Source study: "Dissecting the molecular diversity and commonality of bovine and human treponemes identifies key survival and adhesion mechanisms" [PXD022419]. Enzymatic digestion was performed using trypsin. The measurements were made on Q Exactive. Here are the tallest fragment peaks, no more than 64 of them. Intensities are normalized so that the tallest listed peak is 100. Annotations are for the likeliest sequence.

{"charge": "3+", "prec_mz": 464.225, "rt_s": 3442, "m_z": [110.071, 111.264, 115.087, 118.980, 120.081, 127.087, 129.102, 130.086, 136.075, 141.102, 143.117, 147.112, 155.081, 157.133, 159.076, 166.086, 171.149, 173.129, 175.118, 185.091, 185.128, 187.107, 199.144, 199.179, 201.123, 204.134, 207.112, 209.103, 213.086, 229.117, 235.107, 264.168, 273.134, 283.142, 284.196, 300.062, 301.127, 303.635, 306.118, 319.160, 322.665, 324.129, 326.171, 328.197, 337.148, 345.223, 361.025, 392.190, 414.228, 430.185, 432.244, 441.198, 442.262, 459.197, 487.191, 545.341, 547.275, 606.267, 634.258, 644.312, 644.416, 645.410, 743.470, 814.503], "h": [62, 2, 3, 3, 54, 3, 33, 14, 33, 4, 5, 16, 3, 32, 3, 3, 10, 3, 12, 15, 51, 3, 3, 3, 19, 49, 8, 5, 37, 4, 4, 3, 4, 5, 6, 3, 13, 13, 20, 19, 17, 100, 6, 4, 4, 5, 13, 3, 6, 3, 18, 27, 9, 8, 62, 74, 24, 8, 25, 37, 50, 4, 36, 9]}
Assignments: y(1) at 147.112, y(2) at 204.134, y(3) at 319.160, y(4) at 432.244, y(5) at 547.275, y(6)²⁺ at 322.665, b(3) at 324.129, b(4) at 487.191, b(5) at 634.258, y(1)-H2O at 129.102, y(1)-NH3 at 130.086, y(2)-NH3 at 187.107, b(3)-H2O at 306.118, a(2) at 159.076, a(4) at 459.197, a(5) at 606.267, int(PD-CO) at 185.091, int(DL-CO) at 201.123, int(AH) at 209.103, int(PD) at 213.086, int(DL) at 229.117, int(HY-CO) at 273.134, int(HY) at 301.127, int(IPD) at 326.171, int(PDLD) at 441.198, imm(H) at 110.071, imm(F) at 120.081, imm(Y) at 136.075
Sequence: DAHYFIPDLDGK
Reliability: near certain
Mods: none | Elemental formula: C64H91N15O20 | Theoretical neutral mass: 1389.6565 Da | Cleavages seen: 9 of 11 | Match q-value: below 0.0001 | Residues the ladder does not order: D1-H3
Likely interfering peptide: LAVVSILGR (2+, m/z 464.30): y(1) at 175.118, b(2) at 185.128, b(3) at 284.196, y(3) at 345.223, y(5) at 545.341, y(7) at 743.470